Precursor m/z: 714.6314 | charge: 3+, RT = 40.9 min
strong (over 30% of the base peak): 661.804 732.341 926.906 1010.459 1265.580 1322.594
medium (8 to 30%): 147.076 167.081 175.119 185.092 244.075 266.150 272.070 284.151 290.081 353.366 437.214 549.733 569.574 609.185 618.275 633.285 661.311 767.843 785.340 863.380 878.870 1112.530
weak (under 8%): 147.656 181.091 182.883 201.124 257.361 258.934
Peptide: EC(+57.02)PSVSC(+57.02)GPGTFMASHFDR
Confidence in the match: very high, 99%
Molecular formula: C89H132N26O30S3 | Monoisotopic mass: 2140.8765 Da | Precursor mass error: -1.9 ppm | Protein: Ubiquitin-ribosomal protein eS31z fusion protein (RPS27AA, P59271) | Protein positions: 120-138 | Order not fixed by the main ion series: E1-C2, P3-V5, S6-C7, P9-T11, S15-H16, F17-D18
Interpreted peaks: y(17)++ 926.906; y(12)++ 661.804; y(12) 1322.594; y(11) 1265.580; y(8) 1010.459; y(6) 732.341; y(14)++ 785.340; y(7) 863.380; b(2) 290.081; y(5) 661.311; int. PS 185.092; b(2)-H2O 272.070; y(11)++ 633.285; y(17)+++ 618.275; y(1) 175.119; y(3) 437.214; int. PS-H2O 167.081

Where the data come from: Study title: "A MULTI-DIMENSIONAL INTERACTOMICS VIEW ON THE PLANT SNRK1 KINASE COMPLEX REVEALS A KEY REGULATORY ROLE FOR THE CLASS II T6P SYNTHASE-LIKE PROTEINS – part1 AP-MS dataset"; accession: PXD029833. The sample derives from Arabidopsis thaliana. Protease used: trypsin.